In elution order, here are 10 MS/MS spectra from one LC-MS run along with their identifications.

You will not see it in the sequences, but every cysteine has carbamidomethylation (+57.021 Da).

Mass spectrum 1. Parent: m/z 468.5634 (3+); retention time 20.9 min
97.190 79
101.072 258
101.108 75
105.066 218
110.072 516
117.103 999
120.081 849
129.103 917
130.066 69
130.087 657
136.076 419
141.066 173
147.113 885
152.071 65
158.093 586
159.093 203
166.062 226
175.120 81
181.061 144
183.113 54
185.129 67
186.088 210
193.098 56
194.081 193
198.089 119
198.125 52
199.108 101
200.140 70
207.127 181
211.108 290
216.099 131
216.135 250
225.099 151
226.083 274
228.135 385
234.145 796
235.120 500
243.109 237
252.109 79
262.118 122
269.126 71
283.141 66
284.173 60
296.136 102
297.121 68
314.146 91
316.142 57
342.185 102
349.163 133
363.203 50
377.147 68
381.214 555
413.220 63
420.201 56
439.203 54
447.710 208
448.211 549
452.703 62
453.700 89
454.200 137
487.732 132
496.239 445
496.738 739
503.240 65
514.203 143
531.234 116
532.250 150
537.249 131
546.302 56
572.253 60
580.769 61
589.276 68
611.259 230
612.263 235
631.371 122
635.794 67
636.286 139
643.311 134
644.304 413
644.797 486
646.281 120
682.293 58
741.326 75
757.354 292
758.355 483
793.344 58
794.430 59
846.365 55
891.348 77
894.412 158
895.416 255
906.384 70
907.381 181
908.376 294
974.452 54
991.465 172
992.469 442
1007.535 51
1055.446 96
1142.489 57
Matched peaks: 129.103 y1-H2O, 147.113 y1, 120.081 immonium F, 234.145 y2, 130.087 y1-NH3, 381.214 y3, 110.072 immonium H, 496.239 y4, 228.135 b2, 757.354 y6, 211.108 b2-NH3, 101.072 immonium Q, 216.135 y2-H2O, 611.259 int PHNFD, 447.710 y7++, 991.465 y8, 894.412 y7, 514.203 int HNFD, 643.311 y5, 349.163 int PHN, 314.146 int QNA, 101.108 immonium K, 200.140 a2, 377.147 int NFD, 283.141 int NAP, 413.220 b4, 420.201 int NAPH, 363.203 y3-H2O
Candidates, best first: {"VQNAPHNFDFSK": "99%"}
Mods: none

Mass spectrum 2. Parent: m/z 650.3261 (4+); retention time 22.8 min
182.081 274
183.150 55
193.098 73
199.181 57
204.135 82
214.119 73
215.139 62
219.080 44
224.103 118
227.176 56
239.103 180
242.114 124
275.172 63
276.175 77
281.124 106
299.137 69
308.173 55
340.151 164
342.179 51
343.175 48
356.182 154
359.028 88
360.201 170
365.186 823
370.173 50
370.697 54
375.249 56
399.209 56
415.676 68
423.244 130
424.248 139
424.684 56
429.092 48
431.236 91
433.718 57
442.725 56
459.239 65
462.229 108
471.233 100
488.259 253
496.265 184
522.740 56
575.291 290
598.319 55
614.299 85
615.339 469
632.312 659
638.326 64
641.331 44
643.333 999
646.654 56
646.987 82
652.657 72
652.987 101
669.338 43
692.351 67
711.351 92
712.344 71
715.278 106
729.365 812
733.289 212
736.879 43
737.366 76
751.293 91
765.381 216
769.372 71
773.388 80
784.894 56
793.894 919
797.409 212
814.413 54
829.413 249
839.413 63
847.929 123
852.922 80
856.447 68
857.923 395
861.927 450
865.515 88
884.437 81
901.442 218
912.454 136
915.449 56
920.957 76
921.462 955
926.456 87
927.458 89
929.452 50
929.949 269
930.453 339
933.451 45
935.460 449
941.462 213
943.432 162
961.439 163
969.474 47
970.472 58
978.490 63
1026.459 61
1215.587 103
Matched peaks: 793.894 y14++, 901.442 y16++, 765.381 y13++, 797.409 b7, 431.236 y7++, 193.098 b3++, 692.351 y12-H2O++, 784.894 y14-H2O++, 399.209 b7++, 933.451 b17++, 669.338 b6
Candidates, best first: {"NNRGNLQTNGQSPPMQKQSQSQR": "85%", "another sequence or form": "15%"}
Mods: none

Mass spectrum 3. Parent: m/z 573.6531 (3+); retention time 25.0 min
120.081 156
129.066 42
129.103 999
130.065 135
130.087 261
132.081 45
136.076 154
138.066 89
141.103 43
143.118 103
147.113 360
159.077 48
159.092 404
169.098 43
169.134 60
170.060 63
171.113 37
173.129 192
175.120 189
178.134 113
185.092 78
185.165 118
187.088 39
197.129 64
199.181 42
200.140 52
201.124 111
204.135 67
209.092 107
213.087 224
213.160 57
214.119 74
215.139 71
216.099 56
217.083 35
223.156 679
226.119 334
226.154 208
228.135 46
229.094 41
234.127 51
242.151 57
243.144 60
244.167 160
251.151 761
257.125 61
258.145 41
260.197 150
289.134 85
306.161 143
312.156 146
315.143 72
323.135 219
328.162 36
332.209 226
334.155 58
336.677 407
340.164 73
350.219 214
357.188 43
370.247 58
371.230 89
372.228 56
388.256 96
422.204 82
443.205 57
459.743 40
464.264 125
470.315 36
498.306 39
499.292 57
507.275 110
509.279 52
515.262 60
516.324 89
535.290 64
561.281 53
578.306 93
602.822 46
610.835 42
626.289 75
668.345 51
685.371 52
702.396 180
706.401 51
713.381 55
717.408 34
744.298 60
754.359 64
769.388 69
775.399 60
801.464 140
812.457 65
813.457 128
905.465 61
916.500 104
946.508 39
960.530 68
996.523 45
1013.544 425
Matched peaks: 129.103 y1-H2O, 251.151 b2, 223.156 a2, 1013.544 y8, 159.092 immonium W, 147.113 y1, 130.087 y1-NH3, 332.209 b3-H2O, 350.219 b3, 702.396 y5, 260.197 y2, 312.156 int PDV, 801.464 y6, 464.264 b4, 507.275 y8++, 388.256 y3, 578.306 b5, 371.230 y3-NH3, 754.359 int PDVWQQ, 370.247 y3-H2O, 443.205 int WQQ, 499.292 y4-NH3, 561.281 b5-NH3, 685.371 y11++, 509.279 b9++, 706.401 b6, 996.523 y8-NH3, 357.188 int NNK, 459.743 b8++, 498.306 y4-H2O, 328.162 int VNN
Candidates, best first: {"HLVNNKPDVWQQLK": "99%"}
Mods: none

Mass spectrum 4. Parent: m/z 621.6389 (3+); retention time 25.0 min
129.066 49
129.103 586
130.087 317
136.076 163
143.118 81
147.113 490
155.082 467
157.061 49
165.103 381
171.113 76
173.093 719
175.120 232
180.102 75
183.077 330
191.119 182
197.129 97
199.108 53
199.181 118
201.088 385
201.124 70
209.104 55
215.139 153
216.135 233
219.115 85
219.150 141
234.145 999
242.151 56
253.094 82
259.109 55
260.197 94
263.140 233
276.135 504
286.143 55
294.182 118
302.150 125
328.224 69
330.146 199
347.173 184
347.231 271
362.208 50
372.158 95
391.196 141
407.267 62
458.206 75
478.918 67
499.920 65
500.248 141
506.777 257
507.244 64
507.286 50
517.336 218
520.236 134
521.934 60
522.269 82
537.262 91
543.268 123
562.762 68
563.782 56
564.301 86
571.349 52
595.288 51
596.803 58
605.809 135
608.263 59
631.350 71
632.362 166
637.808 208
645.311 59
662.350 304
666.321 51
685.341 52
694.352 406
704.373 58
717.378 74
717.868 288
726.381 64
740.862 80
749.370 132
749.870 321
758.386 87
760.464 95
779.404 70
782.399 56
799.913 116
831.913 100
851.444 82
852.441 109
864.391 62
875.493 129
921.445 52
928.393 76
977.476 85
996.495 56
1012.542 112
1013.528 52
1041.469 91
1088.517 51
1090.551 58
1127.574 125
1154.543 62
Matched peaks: 234.145 y2, 173.093 a2, 129.103 y1-H2O, 276.135 int FQ, 147.113 y1, 694.352 y12++, 201.088 b2, 183.077 b2-H2O, 749.870 y13-NH3++, 130.087 y1-NH3, 662.350 y12-CH4SO++, 347.231 y3, 506.777 y9++, 216.135 y2-H2O, 517.336 y5, 637.808 y11++, 330.146 b3-H2O, 347.173 int AFQ, 191.119 int AF-CO, 632.362 y6, 605.809 y11-CH4SO++, 749.370 y13-H2O++, 875.493 y8, 1127.574 y10, 799.913 y14-CH4SO++, 1012.542 y9, 831.913 y14++, 760.464 y7, 758.386 y13++, 219.115 int AF, 253.094 int DH, 143.118 int GI-CO, 171.113 int GI, 458.206 b4-H2O, 201.124 int IS, 726.381 y13-CH4SO++, 242.151 int QL, 286.143 int DGI, 685.341 y12-H2O++
Candidates, best first: {"EAFQLM(+15.99)DHDKDGIISK": "99%"}
Mods: oxidation on M6

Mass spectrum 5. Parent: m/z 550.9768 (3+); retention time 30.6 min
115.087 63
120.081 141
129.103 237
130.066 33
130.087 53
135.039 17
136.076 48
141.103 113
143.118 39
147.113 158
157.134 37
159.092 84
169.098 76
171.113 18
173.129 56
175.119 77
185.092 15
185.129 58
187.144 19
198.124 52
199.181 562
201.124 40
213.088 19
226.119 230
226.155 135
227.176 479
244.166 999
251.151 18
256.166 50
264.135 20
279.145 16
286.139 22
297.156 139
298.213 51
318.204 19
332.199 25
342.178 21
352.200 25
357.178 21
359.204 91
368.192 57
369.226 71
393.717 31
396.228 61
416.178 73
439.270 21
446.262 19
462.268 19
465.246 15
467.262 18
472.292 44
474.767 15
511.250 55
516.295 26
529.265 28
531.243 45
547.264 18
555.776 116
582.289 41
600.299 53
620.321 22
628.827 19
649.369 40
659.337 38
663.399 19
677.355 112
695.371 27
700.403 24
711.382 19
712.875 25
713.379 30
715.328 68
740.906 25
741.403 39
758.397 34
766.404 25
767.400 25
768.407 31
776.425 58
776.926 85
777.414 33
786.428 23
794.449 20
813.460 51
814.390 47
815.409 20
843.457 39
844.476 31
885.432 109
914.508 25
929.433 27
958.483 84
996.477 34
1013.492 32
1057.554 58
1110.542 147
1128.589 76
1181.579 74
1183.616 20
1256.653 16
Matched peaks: 244.166 y2, 199.181 a2, 227.176 b2, 129.103 y1-H2O, 226.119 int PQ, 147.113 y1, 297.156 int APQ, 226.155 y2-H2O, 141.103 int AP-CO, 677.355 y13++, 958.483 y9, 169.098 int AP, 1128.589 y11, 416.178 int KGDD, 396.228 int PQAV, 185.129 int LA, 1057.554 y10, 368.192 int APQA, 511.250 int PQAVD, 130.087 y1-NH3, 198.124 int PQ-CO, 298.213 b3, 531.243 y5, 582.289 int PQAVDA, 143.118 int AV-CO, 843.457 y8, 659.337 y6, 157.134 int LA-CO, 713.379 y14++ isotope, 695.371 b14-H2O++, 712.875 y14++, 620.321 y12-NH3++, 286.139 int AVD, 357.178 int AVDA, 213.088 int DP, 628.827 y12++, 171.113 int AV, 1256.653 y12, 185.092 int DP-CO
Candidates, best first: {"ILAPQAVDALKGDDPK": "99%"}
Mods: none
Looks chimeric with: WTNNLLPSR, charge 2, m/z 550.80; its peaks: 175.119 y1, 359.204 y3, 472.292 y4, 813.460 y7, 914.508 y8

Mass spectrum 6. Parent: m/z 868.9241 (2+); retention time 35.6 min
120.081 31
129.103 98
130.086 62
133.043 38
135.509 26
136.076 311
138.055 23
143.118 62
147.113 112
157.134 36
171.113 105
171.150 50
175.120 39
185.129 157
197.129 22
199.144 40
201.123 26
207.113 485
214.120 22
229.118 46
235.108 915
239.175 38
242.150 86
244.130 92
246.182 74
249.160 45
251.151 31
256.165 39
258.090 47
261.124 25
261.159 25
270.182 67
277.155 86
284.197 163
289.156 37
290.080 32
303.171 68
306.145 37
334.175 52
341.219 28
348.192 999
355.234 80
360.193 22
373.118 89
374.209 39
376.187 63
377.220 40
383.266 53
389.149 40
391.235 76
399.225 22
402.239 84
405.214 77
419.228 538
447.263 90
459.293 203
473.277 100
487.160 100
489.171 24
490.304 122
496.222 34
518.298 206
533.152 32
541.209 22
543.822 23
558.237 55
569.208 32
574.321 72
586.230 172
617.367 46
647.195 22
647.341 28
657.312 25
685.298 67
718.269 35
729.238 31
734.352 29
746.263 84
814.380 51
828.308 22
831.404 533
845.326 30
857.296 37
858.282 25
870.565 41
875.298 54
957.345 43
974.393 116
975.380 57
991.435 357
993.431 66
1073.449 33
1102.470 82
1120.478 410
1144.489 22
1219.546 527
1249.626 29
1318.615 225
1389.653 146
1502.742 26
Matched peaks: 348.192 b3, 235.108 b2, 419.228 b4, 831.404 y7, 1219.546 y10, 207.113 a2, 1120.478 y9, 991.435 y8, 136.076 immonium Y, 1318.615 y11, 518.298 b5, 459.293 y4, 586.230 int PCDNV, 284.197 int LAV, 185.129 int LA, 1389.653 y12, 490.304 a5, 147.113 y1, 171.113 int AV, 487.160 int PCDN, 129.103 y1-H2O, 447.263 int YLAV, 373.118 int PCD, 277.155 int YL, 1102.470 y9-H2O, 391.235 a4, 246.182 y2, 574.321 y5, 685.298 int PCDNVV, 270.182 int AVV, 130.086 y1-NH3, 143.118 int AV-CO, 383.266 int LAVV, 814.380 y7-NH3, 171.150 int VV-CO, 258.090 int CP, 229.118 int VE, 617.367 b6, 249.160 int YL-CO, 199.144 int VV, 389.149 int VEC, 133.043 immonium C(cam), 157.134 int LA-CO, 496.222 y8++, 290.080 int EC, 533.152 int CPCD, 734.352 y6, 201.123 int VE-CO, 1502.742 y13, 399.225 int AVVE, 214.120 int NV
Candidates, best first: {"AYLAVVECPCDNVVK": "99%"}
Mods: only the fixed ones

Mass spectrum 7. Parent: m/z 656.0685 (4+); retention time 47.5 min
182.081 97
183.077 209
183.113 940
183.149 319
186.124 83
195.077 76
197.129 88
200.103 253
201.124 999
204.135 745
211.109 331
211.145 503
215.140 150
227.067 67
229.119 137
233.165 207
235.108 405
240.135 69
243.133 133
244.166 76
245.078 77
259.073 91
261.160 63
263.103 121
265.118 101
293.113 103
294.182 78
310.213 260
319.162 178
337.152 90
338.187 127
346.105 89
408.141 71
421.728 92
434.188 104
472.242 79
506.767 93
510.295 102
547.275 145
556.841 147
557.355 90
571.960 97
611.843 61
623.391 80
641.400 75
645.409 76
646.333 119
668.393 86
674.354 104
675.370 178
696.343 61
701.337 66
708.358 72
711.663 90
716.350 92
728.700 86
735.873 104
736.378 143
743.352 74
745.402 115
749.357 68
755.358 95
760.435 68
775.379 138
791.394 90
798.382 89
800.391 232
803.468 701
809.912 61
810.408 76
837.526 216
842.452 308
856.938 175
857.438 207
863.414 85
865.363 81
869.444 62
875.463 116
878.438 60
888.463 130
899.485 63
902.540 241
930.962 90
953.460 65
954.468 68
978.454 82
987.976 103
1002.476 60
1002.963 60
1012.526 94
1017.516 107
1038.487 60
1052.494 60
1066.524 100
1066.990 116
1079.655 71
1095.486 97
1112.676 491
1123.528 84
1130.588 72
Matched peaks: 736.378 y13++, 875.463 y7, 1012.526 y8, 506.767 y8++, 259.073 b2-NH3, 346.105 b3-NH3, 472.242 y12+++, 810.408 y14++ isotope, 645.409 y5, 760.435 y6, 869.444 y15-H2O++, 809.912 y14++, 878.438 y15++
Candidates, best first: {"QM(+15.99)SLFDQHFGMGLTHDDLLFPR": "90%"}
Mods: oxidation on M2

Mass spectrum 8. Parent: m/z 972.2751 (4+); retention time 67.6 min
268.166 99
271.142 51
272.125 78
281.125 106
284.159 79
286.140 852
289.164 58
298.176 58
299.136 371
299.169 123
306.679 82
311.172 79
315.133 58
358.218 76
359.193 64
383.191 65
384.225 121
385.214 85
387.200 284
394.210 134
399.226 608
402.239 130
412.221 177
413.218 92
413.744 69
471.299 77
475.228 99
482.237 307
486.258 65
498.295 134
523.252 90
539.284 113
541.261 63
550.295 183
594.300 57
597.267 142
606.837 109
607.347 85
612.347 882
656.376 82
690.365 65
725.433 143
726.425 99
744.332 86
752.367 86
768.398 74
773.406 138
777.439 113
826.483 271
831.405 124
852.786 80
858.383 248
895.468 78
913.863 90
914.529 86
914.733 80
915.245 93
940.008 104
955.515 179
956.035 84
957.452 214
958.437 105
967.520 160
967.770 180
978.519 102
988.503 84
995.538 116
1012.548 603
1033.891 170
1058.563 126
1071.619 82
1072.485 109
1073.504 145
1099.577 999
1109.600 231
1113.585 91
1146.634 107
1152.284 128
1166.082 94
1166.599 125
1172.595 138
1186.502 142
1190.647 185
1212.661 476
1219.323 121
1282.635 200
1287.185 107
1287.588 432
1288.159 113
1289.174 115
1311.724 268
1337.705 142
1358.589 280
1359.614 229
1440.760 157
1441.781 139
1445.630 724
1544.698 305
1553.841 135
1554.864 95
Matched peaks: 1099.577 y10, 612.347 y5, 1012.548 y9, 1212.661 y11, 299.136 b4-H2O, 387.200 y3, 826.483 y7, 1311.724 y12, 1190.647 y31+++, 550.295 y10++, 967.770 precursor-H2O++++, 955.515 y8, 412.221 b5-H2O, 1440.760 y13, 725.433 y6, 1337.705 b24++, 1553.841 y14, 777.439 y14++, 1288.159 b23++, 606.837 y11++, 306.679 y5++, 656.376 y12++, 413.744 y7++, 359.193 int GTSI
Candidates, best first: {"AGTSIDNIEDDFRNGLKLM(+15.99)LLLEVISGETLPKPDR": "90%"}
Mods: oxidation on M19
Looks chimeric with: DAVIVSATNDVNFDGSYR, charge 2, m/z 971.96; its peaks: 286.140 b3, 399.226 b4, 482.237 y4, 498.295 b5, 597.267 y5, 744.332 y6, 957.452 y8, 1445.630 y13, 1544.698 y14

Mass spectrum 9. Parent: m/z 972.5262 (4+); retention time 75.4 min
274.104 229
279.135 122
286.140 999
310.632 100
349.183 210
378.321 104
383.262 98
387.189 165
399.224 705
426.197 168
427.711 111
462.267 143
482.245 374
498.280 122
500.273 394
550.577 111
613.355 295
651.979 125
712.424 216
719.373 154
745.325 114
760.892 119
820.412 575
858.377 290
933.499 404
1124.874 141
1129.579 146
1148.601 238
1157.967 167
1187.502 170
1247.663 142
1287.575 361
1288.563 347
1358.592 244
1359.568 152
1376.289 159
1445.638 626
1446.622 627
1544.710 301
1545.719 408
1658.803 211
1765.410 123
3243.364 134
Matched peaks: 820.412 y7, 933.499 y8, 500.273 b5, 613.355 b6, 1148.601 y10, 274.104 b3, 712.424 b7, 349.183 y3, 387.189 b4, 719.373 y6, 462.267 y4, 1247.663 y11
Candidates, best first: {"SADILIVLEQVTGNAETVKDFVSPIVSQLTQELSSR": "90%"}
Mods: none
Looks chimeric with: DAVIVSATNDVNFDGSYR, charge 2, m/z 971.96; its peaks: 286.140 b3, 399.224 b4, 858.377 y7, 1358.592 y12, 1445.638 y13

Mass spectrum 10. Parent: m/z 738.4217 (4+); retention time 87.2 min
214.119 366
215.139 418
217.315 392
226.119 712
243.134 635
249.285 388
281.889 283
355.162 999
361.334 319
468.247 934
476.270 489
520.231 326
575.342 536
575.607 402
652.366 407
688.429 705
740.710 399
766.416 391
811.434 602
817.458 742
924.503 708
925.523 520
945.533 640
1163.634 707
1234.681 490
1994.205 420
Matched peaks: 355.162 int PQE, 468.247 int PQEL, 817.458 y7, 226.119 int PQ, 924.503 b8, 1163.634 y10, 688.429 y6, 945.533 y8, 243.134 int EL, 811.434 b7, 575.342 y5, 1234.681 y11, 476.270 y4, 215.139 int EL-CO, 652.366 int PQELLA
Candidates, best first: {"VVEQLQNLIVPQELLAFAQEIVSELK": "90%"}
Mods: none

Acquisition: Six edible insect species were profiled by nanoflow LC-MS/MS to build homology-based protein databases and detect allergens. The design compares species rather than treatments. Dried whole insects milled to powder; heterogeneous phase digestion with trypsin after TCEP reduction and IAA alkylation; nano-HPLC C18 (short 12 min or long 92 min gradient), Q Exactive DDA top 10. Conditions of this sample: material: dried whole insect powder. Protein cleavage by trypsin. Note that the instrument was Q Exactive HF.